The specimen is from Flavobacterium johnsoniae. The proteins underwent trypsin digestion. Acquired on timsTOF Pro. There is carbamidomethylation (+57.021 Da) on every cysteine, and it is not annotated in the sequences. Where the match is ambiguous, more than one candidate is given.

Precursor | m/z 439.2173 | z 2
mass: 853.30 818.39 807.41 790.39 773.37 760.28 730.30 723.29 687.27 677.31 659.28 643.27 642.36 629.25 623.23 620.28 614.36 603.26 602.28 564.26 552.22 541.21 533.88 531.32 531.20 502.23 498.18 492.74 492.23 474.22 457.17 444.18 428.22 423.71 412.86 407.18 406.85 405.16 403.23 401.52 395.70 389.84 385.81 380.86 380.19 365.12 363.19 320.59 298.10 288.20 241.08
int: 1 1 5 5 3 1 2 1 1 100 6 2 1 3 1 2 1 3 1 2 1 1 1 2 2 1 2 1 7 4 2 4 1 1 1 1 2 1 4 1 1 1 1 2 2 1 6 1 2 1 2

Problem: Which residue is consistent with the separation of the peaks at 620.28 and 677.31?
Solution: The gap comes to 57.03. The residue that fits is glycine (G), residue mass 57.02.

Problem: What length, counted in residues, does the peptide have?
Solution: The peptide is 8 residues long.

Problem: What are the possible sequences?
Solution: SIGQEESK 0.99

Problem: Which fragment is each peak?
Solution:
y3	363.19
y7++	395.70
y4-H2O	474.22
y4	492.23
y5-H2O	602.28
y5-NH3	603.26
y5	620.28
y6	677.31
y7-NH3	773.37
y7	790.39

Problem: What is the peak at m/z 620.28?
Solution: You are looking at y5 at m/z 620.28, which corresponds to the last 5 residues (QEESK), charge 1+.

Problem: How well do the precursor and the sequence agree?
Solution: The mass error is +1.3 ppm, as the calculated m/z is 439.2167.